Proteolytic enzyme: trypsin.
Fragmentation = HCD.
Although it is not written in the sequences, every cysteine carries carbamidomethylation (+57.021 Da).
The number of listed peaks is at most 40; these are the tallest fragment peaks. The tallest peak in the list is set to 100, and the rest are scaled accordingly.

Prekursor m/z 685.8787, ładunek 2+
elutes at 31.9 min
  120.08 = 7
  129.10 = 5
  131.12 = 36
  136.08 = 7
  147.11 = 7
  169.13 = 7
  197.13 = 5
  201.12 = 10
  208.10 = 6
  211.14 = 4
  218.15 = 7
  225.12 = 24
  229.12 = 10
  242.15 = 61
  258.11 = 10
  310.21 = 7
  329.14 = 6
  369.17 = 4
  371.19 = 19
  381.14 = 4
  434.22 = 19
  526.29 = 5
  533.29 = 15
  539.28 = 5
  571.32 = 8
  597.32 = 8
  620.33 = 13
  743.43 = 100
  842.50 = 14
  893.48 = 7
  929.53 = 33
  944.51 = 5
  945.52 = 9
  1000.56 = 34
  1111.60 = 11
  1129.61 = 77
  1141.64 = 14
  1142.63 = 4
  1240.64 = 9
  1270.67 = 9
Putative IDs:
1) LQEASVPIVSEAK | 0.99
PTMs: none; Calculated monoisotopic mass: 1369.7453 Da; Explained intensity: 79%; Precursor neutral mass: 1369.743 Da; Cleavage: one end was not made by the enzyme
Identified fragments: {"743.43": "y7", "1129.61": "y11", "242.15": "b2", "1000.56": "y10", "929.53": "y9", "225.12": "b2-NH3", "371.19": "b3", "434.22": "y4", "533.29": "y5", "842.50": "y8", "620.33": "y12-H2O++", "1111.60": "y11-H2O", "258.11": "int. QE", "201.12": "y2-NH3", "1240.64": "y12-NH3", "597.32": "int. PIVSEA", "310.21": "int. VPI", "218.15": "y2", "169.13": "int. VP-CO", "147.11": "y1", "329.14": "int. QEA", "197.13": "int. VP", "129.10": "y1-H2O", "526.29": "int. PIVSE", "211.14": "int. PI"}